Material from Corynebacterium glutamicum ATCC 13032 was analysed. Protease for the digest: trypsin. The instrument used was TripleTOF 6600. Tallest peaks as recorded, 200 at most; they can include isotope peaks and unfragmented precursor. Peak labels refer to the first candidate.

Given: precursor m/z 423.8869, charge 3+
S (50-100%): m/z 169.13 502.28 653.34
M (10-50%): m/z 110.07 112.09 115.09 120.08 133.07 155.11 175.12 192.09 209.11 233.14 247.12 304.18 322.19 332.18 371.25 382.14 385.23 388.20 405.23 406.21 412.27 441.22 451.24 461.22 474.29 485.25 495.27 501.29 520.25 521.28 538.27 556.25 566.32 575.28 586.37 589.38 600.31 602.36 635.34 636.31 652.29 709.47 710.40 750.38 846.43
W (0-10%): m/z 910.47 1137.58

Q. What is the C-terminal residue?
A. Arginine, symbol R.

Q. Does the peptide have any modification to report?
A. No, none.

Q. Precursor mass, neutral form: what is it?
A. Applying (m/z − 1.00728) × 3 yields 1268.639 Da.

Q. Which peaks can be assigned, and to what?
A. 175.12: y1 +R, 405.23: y3 +VM, 502.28: y4 +P, 209.11: b2 +AH, 322.19: b3 +L, 451.24: b4 +E, 538.27: b5 +S, 304.18: b3-H2O, 520.25: b5-H2O, 750.38: b7-H2O, 110.07: imm H, 112.09: imm R-NH3

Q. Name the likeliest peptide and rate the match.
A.
1) AHLESMVPVMR (confidence 99%)

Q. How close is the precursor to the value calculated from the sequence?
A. A theoretical m/z of 423.8863 puts the error at +1.5 ppm.

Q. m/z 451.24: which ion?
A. You are looking at b4 at m/z 451.24, which corresponds to the first 4 residues (AHLE), charge 1+.

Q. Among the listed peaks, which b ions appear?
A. b2, b3, b4 and b5.

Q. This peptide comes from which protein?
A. tRNA N6-adenosine threonylcarbamoyltransferase (tsaD, Q8NSS4), residues 54 to 64.